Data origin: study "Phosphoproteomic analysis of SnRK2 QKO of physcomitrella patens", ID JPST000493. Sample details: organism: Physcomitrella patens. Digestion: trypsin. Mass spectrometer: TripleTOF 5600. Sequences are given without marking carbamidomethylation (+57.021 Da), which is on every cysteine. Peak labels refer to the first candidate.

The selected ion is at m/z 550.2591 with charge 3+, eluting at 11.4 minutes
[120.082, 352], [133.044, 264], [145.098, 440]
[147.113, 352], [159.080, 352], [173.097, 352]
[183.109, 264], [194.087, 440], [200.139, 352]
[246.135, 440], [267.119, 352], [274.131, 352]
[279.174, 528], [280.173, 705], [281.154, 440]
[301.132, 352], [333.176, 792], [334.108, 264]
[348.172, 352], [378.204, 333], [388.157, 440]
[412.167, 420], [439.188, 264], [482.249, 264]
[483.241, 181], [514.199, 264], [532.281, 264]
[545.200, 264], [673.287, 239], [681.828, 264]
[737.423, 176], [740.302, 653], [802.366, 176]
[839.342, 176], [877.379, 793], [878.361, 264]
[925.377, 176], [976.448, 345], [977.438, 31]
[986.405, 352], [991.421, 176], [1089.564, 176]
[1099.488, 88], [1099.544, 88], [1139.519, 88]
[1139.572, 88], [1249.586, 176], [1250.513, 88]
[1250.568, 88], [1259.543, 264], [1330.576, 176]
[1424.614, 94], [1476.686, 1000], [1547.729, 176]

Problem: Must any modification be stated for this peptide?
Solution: No modification to report.

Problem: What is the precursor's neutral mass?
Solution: Using (m/z − 1.00728) × 3, the mass is 1647.755 Da.

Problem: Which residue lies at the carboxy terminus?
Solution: The residue is lysine (K).

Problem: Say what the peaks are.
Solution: 147.113 -> y1; 333.176 -> y3; 740.302 -> y6; 877.379 -> y7; 439.188 -> y7^2+; 976.448 -> y8; 681.828 -> y11^2+; 1476.686 -> y12; 1547.729 -> y13; 145.098 -> a2; 545.200 -> internal HYED; 133.044 -> immonium C(cam)

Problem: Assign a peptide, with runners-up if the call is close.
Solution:
- TANICLVHYEDGEK	99%

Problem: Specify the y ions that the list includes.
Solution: y1, y3, y6, y7, y8, y11, y12 and y13.

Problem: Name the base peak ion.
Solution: The peak at m/z 1476.686 is assigned to y12, which represents the last 12 residues (NICLVHYEDGEK), charge 1+.

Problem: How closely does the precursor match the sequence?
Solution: From the calculated m/z, 550.2594, an error of -0.5 ppm follows.

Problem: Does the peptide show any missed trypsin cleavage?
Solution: No, none.